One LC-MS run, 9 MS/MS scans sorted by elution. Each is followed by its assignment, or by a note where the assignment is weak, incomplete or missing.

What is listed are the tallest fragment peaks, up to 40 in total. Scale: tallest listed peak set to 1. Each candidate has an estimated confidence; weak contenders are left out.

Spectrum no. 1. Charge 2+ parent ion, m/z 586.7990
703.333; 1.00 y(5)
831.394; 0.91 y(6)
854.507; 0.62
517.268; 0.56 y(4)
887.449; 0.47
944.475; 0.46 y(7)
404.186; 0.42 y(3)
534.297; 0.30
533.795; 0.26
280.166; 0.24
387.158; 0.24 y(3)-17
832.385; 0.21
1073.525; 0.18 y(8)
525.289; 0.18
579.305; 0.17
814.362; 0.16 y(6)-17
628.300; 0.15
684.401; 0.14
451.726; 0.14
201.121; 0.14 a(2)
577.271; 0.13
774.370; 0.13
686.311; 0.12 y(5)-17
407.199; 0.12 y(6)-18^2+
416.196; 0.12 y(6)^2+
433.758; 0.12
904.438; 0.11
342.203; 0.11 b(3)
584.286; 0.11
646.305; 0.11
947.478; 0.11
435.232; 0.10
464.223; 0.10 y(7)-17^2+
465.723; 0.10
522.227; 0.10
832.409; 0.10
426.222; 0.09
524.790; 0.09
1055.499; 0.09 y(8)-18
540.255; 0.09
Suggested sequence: VELQE[Carbamidomethyl]LNDR
Est. probability: 0.75
Lower-ranked matches: -
Precursor neutral mass: 1171.583 Da

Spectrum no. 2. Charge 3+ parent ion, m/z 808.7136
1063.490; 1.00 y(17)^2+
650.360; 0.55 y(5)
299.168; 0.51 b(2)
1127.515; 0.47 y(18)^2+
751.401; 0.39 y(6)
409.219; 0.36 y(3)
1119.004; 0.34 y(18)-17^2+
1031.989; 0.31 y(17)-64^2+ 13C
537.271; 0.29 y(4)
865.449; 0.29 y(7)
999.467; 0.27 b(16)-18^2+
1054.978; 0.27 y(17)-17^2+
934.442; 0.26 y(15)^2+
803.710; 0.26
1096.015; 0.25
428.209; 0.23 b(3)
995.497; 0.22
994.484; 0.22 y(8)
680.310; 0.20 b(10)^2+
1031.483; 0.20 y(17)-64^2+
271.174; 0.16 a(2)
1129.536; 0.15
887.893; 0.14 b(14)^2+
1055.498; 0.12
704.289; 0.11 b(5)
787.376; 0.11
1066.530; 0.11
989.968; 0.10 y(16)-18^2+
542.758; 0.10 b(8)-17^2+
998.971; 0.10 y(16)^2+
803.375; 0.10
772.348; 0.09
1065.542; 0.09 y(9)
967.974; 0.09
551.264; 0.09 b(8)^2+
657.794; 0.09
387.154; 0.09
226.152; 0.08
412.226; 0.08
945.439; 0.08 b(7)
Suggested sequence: [Carbamidomethyl]-LQEEM[Oxidation]LQREEAENTLQSFR
Est. probability: 0.85
Lower-ranked matches: -
Modifications: carbamidomethylation on the N-terminus and oxidation on M5 | Share of listed intensity explained: 79% | Protein: Vimentin (VIM, P08670) | Precursor neutral mass: 2423.119 Da

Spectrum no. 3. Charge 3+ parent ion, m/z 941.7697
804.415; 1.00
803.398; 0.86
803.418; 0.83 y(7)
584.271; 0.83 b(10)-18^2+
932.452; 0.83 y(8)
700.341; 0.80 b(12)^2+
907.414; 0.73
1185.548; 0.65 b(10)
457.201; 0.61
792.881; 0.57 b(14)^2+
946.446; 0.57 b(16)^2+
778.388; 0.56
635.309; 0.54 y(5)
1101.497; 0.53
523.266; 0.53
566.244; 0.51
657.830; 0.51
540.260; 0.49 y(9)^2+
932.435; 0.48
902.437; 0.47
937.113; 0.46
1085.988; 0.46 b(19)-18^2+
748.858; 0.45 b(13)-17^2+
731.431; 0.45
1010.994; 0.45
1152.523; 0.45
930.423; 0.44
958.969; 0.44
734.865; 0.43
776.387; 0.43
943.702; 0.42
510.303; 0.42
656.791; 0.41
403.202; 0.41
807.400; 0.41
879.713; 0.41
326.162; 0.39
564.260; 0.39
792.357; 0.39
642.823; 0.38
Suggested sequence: AYH[Carbamidomethyl]EQLSVAEITNAC[Carbamidomethyl]FEPANQM[Oxidation]VK
Est. probability: 0.20
Lower-ranked matches: [Carbamidomethyl]-AYHEQLSVAEITNAC[Carbamidomethyl]FEPANQM[Oxidation]VK (0.05); AYHEQLSVAE[Carbamidomethyl]ITNAC[Carbamidomethyl]FEPANQM[Oxidation]VK (0.05); AYHE[Carbamidomethyl]QLSVAEITNAC[Carbamidomethyl]FEPANQM[Oxidation]VK (0.05)
Same sequence; the site is what is uncertain.
Precursor neutral mass: 2822.287 Da

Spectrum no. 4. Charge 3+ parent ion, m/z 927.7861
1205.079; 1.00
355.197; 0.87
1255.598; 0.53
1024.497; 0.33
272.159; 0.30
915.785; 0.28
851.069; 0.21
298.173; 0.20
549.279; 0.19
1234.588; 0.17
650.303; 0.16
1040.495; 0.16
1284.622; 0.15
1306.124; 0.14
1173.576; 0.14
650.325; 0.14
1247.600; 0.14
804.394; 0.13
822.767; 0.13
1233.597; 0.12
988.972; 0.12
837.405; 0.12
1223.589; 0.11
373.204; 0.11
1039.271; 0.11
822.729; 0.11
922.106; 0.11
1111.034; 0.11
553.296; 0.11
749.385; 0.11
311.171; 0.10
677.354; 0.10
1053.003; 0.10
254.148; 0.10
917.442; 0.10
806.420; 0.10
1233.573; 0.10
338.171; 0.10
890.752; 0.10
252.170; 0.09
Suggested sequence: no confident match
Precursor neutral mass: 2780.336 Da

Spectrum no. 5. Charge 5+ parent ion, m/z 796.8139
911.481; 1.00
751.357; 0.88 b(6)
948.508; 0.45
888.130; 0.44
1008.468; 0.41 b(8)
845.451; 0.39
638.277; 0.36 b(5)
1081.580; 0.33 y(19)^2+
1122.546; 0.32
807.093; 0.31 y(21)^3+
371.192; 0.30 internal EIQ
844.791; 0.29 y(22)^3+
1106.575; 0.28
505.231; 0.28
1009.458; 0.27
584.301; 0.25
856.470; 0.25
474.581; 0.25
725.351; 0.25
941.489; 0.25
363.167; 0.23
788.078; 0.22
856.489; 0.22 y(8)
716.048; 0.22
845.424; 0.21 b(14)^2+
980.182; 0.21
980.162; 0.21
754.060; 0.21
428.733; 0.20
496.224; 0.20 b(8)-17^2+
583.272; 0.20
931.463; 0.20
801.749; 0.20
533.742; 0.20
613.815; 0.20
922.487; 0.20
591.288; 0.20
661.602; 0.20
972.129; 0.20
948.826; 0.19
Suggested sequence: LHEEEIQELQAQIQEQH[Carbamidomethyl]VQIDVDVSKPDLTAALR
Est. probability: 0.20
Lower-ranked matches: LHEEEIQELQAQIQEQHVQID[Carbamidomethyl]VDVSKPDLTAALR (0.05); LHEEEIQELQAQIQEQHVQIDVD[Carbamidomethyl]VSKPDLTAALR (0.05)
Same sequence; the site is what is uncertain.
Precursor neutral mass: 3979.033 Da

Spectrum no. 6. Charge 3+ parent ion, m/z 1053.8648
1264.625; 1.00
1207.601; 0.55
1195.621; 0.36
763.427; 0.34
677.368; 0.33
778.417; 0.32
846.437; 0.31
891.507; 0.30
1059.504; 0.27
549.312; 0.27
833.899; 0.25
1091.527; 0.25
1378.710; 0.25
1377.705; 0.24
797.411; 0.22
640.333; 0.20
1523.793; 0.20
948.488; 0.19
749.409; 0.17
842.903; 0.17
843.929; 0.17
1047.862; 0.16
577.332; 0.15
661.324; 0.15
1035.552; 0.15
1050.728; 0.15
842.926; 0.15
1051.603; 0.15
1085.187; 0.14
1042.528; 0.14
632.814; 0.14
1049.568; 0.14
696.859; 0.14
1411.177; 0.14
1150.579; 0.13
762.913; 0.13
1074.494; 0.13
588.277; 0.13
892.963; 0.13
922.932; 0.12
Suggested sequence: unassigned
Precursor neutral mass: 3158.573 Da

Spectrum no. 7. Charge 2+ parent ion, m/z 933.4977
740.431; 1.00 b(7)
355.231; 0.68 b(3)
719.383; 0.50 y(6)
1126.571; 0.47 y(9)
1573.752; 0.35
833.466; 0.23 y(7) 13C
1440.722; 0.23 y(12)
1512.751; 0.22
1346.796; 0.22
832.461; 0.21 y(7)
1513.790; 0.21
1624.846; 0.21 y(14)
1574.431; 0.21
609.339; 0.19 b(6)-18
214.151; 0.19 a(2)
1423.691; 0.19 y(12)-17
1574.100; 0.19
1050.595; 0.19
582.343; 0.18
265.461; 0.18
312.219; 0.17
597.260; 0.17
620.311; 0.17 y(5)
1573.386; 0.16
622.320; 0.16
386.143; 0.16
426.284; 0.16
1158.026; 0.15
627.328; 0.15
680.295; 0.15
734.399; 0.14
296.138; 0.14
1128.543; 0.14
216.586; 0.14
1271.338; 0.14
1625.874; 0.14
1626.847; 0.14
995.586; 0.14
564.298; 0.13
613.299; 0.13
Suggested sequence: [Carbamidomethyl]-AIIASNIMYIVGQYPR
Est. probability: 0.40
Lower-ranked matches: -
Precursor neutral mass: 1864.981 Da

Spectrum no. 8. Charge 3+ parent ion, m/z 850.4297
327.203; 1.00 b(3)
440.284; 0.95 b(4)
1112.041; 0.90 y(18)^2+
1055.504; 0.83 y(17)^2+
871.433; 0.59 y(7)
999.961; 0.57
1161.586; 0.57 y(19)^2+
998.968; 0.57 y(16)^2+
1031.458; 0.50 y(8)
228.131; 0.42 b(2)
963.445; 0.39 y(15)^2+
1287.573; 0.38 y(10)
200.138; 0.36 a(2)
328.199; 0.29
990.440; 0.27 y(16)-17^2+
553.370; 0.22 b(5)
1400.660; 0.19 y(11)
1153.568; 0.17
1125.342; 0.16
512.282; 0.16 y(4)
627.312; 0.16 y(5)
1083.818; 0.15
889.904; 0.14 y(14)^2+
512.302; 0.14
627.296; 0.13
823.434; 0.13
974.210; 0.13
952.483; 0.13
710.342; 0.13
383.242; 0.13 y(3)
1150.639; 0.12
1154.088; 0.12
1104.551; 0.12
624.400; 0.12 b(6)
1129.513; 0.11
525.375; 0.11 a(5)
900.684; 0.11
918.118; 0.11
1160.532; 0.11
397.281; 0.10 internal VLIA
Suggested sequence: [Carbamidomethyl]-GLVLIAFSQYLQQC[Carbamidomethyl]PFDEHVK
Est. probability: 0.70
Lower-ranked matches: -
Precursor neutral mass: 2548.267 Da

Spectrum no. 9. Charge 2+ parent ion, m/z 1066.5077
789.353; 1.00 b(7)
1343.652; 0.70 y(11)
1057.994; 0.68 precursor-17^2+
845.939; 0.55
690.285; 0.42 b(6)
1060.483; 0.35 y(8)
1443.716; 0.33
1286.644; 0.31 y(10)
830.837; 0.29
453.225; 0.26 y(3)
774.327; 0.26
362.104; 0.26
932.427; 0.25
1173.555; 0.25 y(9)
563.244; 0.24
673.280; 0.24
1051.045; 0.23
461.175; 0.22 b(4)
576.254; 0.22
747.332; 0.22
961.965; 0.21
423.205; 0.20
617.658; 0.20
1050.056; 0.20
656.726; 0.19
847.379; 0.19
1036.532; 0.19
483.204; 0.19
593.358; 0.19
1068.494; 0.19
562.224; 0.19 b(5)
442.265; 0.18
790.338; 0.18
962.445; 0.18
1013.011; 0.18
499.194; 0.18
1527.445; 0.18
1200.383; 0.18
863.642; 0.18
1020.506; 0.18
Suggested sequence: [Carbamidomethyl]-GSC[Carbamidomethyl]VTQVGLLESVYEMFR
Est. probability: 0.40
Lower-ranked matches: -
Precursor neutral mass: 2131.001 Da

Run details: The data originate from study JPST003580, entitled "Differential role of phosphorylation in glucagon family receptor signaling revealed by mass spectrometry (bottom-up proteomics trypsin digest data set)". The material is from Homo sapiens. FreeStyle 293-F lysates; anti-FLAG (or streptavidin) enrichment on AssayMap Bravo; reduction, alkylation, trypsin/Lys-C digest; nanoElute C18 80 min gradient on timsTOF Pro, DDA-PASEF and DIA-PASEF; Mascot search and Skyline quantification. The sample: strain: FreeStyle 293-F; material: cells; treatment: glucagon (1-29); dose: 1 µM; time: 10 min. Protease for the digest: trypsin.